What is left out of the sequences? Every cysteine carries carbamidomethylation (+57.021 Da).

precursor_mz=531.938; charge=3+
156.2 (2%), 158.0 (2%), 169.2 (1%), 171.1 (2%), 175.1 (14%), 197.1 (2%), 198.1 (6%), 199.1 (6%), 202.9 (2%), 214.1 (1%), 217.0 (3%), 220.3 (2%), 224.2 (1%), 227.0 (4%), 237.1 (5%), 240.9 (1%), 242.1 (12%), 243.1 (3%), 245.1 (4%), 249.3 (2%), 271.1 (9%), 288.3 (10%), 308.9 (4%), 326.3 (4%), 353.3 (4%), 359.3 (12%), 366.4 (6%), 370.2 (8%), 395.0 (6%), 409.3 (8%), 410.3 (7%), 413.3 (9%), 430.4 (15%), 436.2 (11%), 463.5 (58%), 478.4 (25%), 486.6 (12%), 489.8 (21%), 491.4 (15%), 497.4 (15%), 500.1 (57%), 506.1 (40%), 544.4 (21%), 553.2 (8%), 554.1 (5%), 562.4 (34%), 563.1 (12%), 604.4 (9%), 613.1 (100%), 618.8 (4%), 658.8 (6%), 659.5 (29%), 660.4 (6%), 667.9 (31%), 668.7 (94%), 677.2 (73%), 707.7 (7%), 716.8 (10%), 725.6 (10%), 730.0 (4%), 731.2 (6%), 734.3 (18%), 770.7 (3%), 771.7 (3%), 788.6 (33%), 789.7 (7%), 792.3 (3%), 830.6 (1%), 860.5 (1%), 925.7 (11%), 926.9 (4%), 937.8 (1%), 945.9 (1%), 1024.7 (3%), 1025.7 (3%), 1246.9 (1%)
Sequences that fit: {"[Delta:H(2)C(2)]-TNQTVVHEDNAAIR": 0.60}
Observed mass: 1592.792 Da
Peak labels:
175.1,y_1
288.3,y_2
359.3,y_3
430.4,y_4
544.4,y_5
659.5,y_6
788.6,y_7
925.7,y_8
463.5,y_8^2
1024.7,y_9
562.4,y_10^2
613.1,y_11^2
409.3,y_11^3
677.2,y_12^2
734.3,y_13^2
489.8,y_13^3
242.1,b_2
370.2,b_3
413.3,y_4-NH3
667.9,y_12-H2O^2
353.3,b_3-NH3
660.4,y_6 M+1
789.7,y_7 M+1

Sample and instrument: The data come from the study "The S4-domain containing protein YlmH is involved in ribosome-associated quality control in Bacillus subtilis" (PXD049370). Derived from Bacillus subtilis subsp. subtilis str. 168. The study looks for new ribosome rescue factors in Bacillus subtilis and identifies YlmH as a ribosome-associated quality control factor. Proteomics of anti-FLAG pull-downs (YlmH-FLAG, other tagged proteins and an untagged control) confirmed that YlmH co-purifies with 50S ribosomal subunit proteins. Sample conditions: strain: 168; material: cells; medium: LB; extract: anti-FLAG affinity pull-down, in-gel tryptic digest. Protein cleavage by trypsin. Measurements were performed with Q Exactive Plus as the instrument. Expect fragment mass errors of up to 0.5 m/z.